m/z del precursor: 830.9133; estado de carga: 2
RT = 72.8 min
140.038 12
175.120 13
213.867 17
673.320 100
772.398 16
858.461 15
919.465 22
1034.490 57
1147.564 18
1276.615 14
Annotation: 175.12 y1 +R, 673.32 y6, 772.40 y7 +V, 919.47 y8 +F, 1034.49 y9 +D, 1147.56 y10 +L, 1276.62 y11 +E
Proposed peptide: AAIEELDFVPNESAR (99%)
Elemental formula: C72H113N19O26
Error: +1.0 ppm
Explained intensity: 84%
Cleavages seen: 7 of 14
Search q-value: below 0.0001
Order taken from the database: A1-E4, P10-A14

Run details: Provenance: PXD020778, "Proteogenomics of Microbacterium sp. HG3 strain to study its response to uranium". Source organism: Microbacterium sp. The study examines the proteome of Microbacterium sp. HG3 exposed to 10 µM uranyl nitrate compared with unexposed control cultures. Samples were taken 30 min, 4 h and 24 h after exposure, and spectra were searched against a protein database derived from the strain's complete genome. Digestion: trypsin. The experiment used Q Exactive HF as its mass spectrometer.